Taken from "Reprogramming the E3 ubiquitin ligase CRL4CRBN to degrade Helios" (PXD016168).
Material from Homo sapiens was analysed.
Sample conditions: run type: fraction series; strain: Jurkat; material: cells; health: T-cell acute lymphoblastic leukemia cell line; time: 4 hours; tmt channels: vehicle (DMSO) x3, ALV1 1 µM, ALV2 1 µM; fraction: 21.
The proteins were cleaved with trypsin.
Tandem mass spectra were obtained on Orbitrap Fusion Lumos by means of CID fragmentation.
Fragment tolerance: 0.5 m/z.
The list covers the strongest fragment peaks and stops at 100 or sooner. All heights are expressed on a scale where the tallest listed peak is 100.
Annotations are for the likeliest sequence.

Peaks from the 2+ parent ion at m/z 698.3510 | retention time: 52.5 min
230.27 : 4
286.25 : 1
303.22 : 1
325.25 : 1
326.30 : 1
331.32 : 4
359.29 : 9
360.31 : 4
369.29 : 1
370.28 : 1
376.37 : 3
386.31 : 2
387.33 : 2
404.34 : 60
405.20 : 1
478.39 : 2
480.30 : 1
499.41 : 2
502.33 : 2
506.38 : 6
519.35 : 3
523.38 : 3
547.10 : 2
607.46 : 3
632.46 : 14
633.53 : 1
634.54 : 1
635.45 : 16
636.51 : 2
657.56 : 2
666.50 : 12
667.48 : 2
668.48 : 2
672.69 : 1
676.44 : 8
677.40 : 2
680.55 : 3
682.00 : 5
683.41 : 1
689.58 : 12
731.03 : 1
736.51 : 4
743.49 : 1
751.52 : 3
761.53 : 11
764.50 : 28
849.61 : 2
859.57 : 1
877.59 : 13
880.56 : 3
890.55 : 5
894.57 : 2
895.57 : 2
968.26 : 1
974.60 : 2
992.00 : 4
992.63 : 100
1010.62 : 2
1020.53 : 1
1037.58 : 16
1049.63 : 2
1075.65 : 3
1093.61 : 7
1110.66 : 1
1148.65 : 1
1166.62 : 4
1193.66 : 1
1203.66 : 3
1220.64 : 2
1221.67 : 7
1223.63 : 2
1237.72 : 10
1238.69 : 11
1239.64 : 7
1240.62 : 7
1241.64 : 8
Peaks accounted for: 331.32 [a1], 359.29 [b1], 387.33 [y3-NH3], 404.34 [y3], 405.20 [y3 isotope], 506.38 [b2], 607.46 [a3], 632.46 [y5], 633.53 [y5 isotope], 635.45 [b3], 636.51 [b3 isotope], 689.58 [precursor-H2O++], 736.51 [a4], 761.53 [y6], 764.50 [b4], 877.59 [b5], 890.55 [y7], 992.63 [b6], 1037.58 [y8], 1075.65 [b7-H2O], 1093.61 [b7], 1203.66 [b8-H2O], 1221.67 [b8]
Call: (+229.16)-EFEELDTQR
Confidence in the match: 99%
Chemical formula: C57[13C]4H95N14[15N]O22; Calculated monoisotopic mass: 1394.6881 Da; Precursor mass error: -0.4 ppm; Bonds covered: 8 of 8; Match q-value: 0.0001; Source protein: Tyrosine-protein phosphatase non-receptor type 2 (PTPN2, P17706); Organism: Homo sapiens; Measured neutral mass: 1394.687 Da; Order not fixed by the main ion series: none